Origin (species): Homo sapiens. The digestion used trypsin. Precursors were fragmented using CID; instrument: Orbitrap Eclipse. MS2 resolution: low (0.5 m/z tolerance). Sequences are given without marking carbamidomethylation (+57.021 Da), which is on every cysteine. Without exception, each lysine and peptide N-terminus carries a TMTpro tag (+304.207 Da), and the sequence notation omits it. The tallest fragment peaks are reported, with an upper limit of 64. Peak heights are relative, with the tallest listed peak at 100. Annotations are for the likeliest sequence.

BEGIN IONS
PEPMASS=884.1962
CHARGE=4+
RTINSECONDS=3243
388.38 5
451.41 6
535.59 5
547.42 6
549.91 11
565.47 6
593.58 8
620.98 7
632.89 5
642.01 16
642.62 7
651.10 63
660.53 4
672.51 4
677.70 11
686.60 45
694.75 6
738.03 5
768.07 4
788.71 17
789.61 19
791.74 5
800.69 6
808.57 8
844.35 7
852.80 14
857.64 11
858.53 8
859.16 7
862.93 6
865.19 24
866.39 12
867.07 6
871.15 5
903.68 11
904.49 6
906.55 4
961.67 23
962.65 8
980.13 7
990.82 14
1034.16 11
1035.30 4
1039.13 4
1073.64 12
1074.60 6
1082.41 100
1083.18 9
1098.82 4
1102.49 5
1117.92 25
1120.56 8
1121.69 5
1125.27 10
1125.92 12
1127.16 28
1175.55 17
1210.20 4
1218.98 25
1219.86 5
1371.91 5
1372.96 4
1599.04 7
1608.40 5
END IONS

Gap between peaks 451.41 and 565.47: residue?
The interval measures 114.06 and matches asparagine (N), residue mass 114.04.

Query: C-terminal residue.
Lysine (K)

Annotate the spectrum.
451.41: y1 +K, 565.47: y2 +N, 808.57: y4 +NE, 620.98: y5^2 +K, 738.03: y7^2 +SF, 788.71: y8^2 +T, 1082.41: y13^2, 1117.92: y14^2 +A, 1175.55: y15^2 +D, 1218.98: y16^2 +S, 660.53: b3 +QNL, 789.61: b4 +E, 961.67: b6 +GD, 549.91: b7^2 +H, 651.10: b9^2 +SD, 686.60: b10^2 +A, 800.69: b12^2 +PM, 865.19: b13^2 +E, 980.13: b15^2 +TE, 906.55: b14-18^2, 903.68: y10^2 or b19-18^3, 990.82: b21^3 or y21-18^3, 962.65: b6+i

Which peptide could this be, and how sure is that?
QNLEGDHSDAPMETETSFKNENK
Match probability: 99%

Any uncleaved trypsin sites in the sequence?
Missed cleavage count: 1; located after K19.

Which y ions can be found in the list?
y1, y2, y4, y5, y7, y8, y13, y14, y15 and y16.

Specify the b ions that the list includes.
b3, b4, b6, b7, b9, b10, b12, b13 and b15.